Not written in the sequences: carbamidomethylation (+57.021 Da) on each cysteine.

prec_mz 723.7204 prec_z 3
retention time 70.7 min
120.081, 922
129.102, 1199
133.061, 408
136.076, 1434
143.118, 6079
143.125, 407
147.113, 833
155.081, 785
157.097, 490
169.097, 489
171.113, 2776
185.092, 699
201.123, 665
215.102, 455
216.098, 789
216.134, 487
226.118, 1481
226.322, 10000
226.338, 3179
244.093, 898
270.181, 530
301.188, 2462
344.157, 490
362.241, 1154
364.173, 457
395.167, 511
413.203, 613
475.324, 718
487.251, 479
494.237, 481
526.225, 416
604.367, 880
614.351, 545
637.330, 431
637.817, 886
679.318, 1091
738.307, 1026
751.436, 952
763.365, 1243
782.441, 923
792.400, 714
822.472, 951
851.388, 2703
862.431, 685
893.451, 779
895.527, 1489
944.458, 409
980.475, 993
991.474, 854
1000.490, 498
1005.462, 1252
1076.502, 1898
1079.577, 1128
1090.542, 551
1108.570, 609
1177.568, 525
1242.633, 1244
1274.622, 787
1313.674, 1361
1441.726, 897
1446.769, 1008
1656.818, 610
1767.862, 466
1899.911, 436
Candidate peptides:
  APIKVGDTIPSVEVFEGEPGK, near certain
Calculated monoisotopic mass: 2168.1365 Da
Bond coverage: 11 of 20
Protein's organism: Rattus norvegicus
Neutral mass: 2168.139 Da
Residues whose order the peaks leave open: A1-P2, I3-T8, F15-E16, G17-E18, P19-G20
Labelled peaks: immonium F = 120.081 | y1-H2O = 129.102 | y1 = 147.113 | b2 = 169.097 | y3 = 301.188 | y4-NH3 = 413.203 | y5 = 487.251 | y12++ = 637.817 | y7 = 763.365 | b8 = 782.441 | y8 = 862.431 | b9 = 895.527 | y9 = 991.474 | y10 = 1090.542 | y11 = 1177.568 | y12 = 1274.622

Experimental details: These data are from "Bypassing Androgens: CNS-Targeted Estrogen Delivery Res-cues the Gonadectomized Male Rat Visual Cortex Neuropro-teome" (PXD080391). The specimen is from Rattus norvegicus. The sample: strain: Brown Norway; material: visual cortex; treatment: orchiectomy. Digestion enzyme: trypsin. Data were collected on Orbitrap Exploris 480.